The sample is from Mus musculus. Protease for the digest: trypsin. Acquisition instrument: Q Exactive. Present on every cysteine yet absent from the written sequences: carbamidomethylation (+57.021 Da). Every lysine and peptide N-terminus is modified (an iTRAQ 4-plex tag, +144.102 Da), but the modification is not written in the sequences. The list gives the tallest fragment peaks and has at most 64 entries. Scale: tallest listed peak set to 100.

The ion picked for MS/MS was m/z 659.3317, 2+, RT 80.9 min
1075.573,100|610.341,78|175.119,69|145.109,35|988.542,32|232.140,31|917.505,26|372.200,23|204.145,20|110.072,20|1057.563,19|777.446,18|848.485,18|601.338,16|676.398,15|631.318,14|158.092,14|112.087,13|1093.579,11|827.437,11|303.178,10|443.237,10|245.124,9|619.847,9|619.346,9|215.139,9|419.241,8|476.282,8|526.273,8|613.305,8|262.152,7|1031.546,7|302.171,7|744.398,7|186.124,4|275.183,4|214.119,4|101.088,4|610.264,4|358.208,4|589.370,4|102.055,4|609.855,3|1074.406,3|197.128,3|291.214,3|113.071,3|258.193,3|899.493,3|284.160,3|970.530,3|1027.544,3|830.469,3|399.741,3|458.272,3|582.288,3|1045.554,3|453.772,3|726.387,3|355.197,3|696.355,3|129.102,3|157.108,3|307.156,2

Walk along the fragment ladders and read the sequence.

Precursor m/z = 659.3317, charge = 2+, neutral mass = 1316.649 Da.

y ions, from the C-terminus, starting at water plus a proton (19.018):
y1 175.119: +156.101 = R
y2 262.152: +87.033 = S
y4 476.282: +214.130 = a gap that may be L/I + T (this step gives no order)
y5 589.370: +113.088 = L/I
y6 676.398: +87.028 = S
y7 777.446: +101.048 = T
y8 848.485: +71.039 = A
From the last y ion to the whole peptide (MH+): 469.17 = a gap, left open

b series, reading in from the N-terminus, initial value a proton (1.007):
b1 232.140: +231.133 = S with the terminal +144.10
b2 303.178: +71.038 = A

b 303.178 plus y 848.485 differs from the neutral mass plus two protons by 167.00 = S(+79.97)

So far the sequence reads SAS[Phospho]ATSL[214.130]SR, with masses in place of the unread parts. Mass does not tell L from I, so L stands for either.

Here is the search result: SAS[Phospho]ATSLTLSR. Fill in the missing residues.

214.130 = TL (calculated 214.132)
The peptide's calculated mass is 1316.646 Da.

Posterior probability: 0.99
Fragment annotation: 610.341: precursor-H3PO4++, 175.119: y1, 145.109: intact tag, 988.542: y10-H3PO4, 232.140: b1, 917.505: y9-H3PO4, 372.200: b3-H3PO4, 204.145: a1, 777.446: y7, 848.485: y8, 676.398: y6, 631.318: b6-H3PO4, 158.092: y1-NH3, 112.087: imm. R-NH3, 303.178: b2, 443.237: b4-H3PO4, 245.124: y2-NH3, 215.139: int(LT), 476.282: y4, 262.152: y2, 302.171: int(TSL), 744.398: b7-H3PO4, 275.183: a2, 358.208: y3-NH3, 589.370: y5, 197.128: int(LT-H2O), 284.160: int(TSL-H2O), 830.469: y8-H2O, 458.272: y4-H2O, 157.108: y1-H2O